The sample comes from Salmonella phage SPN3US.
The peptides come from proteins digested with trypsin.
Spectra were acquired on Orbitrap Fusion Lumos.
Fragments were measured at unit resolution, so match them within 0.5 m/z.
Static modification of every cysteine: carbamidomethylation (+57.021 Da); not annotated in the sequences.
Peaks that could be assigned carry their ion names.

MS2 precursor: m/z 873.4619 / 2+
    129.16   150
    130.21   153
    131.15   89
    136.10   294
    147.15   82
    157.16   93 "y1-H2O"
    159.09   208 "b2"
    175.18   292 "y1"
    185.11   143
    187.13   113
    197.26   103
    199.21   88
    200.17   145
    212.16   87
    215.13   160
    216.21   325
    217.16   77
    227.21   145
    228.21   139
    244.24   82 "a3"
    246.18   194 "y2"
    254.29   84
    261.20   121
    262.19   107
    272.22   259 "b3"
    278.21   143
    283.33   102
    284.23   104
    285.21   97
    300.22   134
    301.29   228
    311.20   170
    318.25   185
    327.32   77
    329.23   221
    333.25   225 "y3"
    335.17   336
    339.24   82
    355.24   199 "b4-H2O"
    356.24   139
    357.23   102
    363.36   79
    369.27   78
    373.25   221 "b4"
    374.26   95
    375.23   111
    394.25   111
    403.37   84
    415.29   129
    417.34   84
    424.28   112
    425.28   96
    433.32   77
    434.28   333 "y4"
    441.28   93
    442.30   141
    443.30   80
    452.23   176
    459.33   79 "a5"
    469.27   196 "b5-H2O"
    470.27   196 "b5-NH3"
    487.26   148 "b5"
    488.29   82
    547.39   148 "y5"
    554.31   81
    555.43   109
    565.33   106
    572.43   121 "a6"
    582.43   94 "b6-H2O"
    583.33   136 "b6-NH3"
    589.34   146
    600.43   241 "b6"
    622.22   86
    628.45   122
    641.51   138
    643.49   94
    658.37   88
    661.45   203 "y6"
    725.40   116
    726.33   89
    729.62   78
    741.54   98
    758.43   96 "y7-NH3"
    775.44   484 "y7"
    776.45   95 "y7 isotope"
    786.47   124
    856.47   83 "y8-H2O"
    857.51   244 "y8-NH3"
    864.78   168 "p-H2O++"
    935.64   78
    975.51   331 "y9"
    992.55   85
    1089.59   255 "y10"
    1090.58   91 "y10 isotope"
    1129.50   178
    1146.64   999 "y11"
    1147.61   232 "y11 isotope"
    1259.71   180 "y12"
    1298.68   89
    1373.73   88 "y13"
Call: SAITNLGNTVNNLTSAR
Estimated confidence: near certain
Chemical formula: C71H124N24O27
Precursor error: +1.4 ppm
Share of listed intensity explained: 46%
Peptide ends: one end was not made by the enzyme
Order taken from the database: S1-A2, T9-V10